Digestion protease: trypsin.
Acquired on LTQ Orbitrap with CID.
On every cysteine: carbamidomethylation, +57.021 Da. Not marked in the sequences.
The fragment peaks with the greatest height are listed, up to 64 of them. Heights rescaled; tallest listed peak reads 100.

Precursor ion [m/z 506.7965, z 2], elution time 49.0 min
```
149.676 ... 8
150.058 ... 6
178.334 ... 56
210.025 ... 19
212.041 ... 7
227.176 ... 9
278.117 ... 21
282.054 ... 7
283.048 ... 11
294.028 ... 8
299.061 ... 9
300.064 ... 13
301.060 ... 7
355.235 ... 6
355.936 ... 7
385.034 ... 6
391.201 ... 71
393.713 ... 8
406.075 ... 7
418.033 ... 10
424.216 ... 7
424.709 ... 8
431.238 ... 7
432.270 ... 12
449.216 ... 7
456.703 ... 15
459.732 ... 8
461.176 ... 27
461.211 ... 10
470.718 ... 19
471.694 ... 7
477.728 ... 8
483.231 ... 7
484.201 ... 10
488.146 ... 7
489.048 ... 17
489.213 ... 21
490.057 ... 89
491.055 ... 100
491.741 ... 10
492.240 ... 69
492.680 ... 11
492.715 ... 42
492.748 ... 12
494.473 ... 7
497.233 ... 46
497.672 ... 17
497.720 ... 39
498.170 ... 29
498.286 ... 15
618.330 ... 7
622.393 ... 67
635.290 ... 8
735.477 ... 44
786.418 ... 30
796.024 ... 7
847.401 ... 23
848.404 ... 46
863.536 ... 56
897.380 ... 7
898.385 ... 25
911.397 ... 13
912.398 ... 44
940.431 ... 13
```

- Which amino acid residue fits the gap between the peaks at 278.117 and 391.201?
  Here the gap is 113.084, a match for leucine or isoleucine (L/I) with its residue mass of 113.084.

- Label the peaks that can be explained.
    150.058 y1
  227.176 b2
  278.117 y3
  355.235 internal-IIGA
  391.201 y4
  498.286 precursor-NH3^2
  618.330 y6
  622.393 b6
  735.477 b7
  786.418 y8
  863.536 b9

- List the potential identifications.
  IIPANIIGAM 98%

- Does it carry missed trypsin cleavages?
  The peptide contains none.